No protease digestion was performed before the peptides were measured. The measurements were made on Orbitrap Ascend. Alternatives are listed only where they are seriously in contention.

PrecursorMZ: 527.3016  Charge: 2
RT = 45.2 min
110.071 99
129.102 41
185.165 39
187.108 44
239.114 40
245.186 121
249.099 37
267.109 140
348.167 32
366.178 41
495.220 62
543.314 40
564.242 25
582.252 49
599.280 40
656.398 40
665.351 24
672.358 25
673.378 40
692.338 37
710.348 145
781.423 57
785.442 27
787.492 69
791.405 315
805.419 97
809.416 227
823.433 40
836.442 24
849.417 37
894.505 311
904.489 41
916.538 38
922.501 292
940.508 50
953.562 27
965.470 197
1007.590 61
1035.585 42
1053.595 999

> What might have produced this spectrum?
HEVESKVLI (prob. 99%)

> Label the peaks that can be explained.
110.071 -> imm(H) | 239.114 -> a2 | 245.186 -> y2 | 249.099 -> b2-H2O | 267.109 -> b2 | 348.167 -> b3-H2O | 366.178 -> b3 | 495.220 -> b4 | 564.242 -> b5-H2O | 582.252 -> b5 | 692.338 -> b6-H2O | 710.348 -> b6 | 781.423 -> a7 | 787.492 -> y7 | 791.405 -> b7-H2O | 809.416 -> b7 | 894.505 -> a8 | 904.489 -> b8-H2O | 916.538 -> y8 | 922.501 -> b8 | 1053.595 -> precursor

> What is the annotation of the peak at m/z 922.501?
The annotation at m/z 922.501 is b8, which stands for the first 8 residues (HEVESKVL), charge 1+.

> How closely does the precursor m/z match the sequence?
The calculated m/z is 527.3006, so the error is +1.9 ppm.

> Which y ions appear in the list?
y2, y7 and y8.